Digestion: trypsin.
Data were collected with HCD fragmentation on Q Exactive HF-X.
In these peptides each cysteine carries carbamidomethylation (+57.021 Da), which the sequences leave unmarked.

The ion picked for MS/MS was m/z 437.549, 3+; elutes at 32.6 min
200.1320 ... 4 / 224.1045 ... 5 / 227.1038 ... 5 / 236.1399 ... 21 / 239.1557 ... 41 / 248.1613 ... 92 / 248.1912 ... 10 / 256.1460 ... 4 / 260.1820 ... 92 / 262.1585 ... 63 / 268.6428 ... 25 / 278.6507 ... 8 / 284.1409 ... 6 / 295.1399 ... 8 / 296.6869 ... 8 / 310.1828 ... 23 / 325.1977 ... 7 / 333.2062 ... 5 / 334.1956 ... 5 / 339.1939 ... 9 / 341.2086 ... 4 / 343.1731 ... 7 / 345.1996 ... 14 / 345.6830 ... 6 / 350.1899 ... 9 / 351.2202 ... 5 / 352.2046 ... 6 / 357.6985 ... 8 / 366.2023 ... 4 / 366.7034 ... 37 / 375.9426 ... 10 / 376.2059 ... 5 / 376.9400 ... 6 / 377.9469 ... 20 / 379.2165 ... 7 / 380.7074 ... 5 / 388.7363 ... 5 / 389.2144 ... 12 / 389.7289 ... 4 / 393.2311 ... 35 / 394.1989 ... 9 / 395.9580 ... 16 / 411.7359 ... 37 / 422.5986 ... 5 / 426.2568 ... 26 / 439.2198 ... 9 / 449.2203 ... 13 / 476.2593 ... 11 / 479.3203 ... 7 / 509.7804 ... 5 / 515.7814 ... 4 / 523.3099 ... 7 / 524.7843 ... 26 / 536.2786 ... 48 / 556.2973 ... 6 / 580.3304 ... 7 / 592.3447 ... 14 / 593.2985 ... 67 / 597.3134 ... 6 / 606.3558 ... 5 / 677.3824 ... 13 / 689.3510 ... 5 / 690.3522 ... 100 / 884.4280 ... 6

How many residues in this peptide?
Its length is 11 residues.

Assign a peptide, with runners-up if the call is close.
R(+6.02)PPS(+79.97)PPGPEER(+6.02)
Estimated probability: 0.99
Runners-up: none in contention

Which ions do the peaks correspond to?
227.1038: int(PE); 260.1820: b2; 262.1585: b5-H3PO4++; 268.6428: y4++; 310.1828: y2; 339.1939: b7-H3PO4++; 345.6830: y6++; 426.2568: b4-H3PO4; 523.3099: b5-H3PO4; 536.2786: y4; 593.2985: y5; 677.3824: b7-H3PO4; 690.3522: y6

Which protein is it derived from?
Capping protein-inhibiting regulator of actin dynamics (CRACD, Q6ZU35), residues 1014 to 1024.

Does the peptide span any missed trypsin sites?
Missed sites: 0.

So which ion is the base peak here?
The ion y6 gives the peak at m/z 690.3522; it corresponds to the last 6 residues (PGPEER), charge 1+.